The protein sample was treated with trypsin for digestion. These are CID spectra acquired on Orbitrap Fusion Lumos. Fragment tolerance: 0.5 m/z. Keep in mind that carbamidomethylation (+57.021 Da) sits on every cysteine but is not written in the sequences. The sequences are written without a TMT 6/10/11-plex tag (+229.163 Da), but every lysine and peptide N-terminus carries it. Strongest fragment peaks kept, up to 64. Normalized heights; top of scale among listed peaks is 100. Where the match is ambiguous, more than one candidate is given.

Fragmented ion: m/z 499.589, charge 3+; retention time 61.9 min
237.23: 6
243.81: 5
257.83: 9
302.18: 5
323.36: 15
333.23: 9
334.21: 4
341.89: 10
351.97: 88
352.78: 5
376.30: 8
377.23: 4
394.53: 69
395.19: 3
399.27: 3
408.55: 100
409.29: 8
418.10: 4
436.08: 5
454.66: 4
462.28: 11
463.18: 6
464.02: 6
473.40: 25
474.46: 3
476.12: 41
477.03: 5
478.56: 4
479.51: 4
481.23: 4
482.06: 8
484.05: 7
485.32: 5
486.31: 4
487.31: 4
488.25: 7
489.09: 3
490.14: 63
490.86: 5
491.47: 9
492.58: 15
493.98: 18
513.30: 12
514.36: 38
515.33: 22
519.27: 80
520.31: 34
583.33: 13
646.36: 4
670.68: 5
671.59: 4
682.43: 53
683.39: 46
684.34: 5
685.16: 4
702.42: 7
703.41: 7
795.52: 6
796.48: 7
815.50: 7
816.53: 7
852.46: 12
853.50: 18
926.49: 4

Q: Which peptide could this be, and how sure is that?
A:
1. FHMGLYGETGR (high, 99%)

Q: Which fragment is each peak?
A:
  257.83 b2(2+)
  323.36 b3(2+)
  333.23 y3
  341.89 y6(2+)
  351.97 b4(2+)
  408.55 b5(2+)
  462.28 y4
  490.14 b6(2+)
  492.58 y9(2+)
  493.98 prec-H2O(3+)
  514.36 b2
  519.27 y5
  520.31 y5 M+1
  682.43 y6
  702.42 b4
  795.52 y7
  815.50 b5
  852.46 y8

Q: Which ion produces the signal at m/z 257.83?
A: The peak at m/z 257.83 comes from b2(2+), that is, the first 2 residues (FH), charge 2+.

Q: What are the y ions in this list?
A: y3, y4, y5, y6, y7, y8 and y9.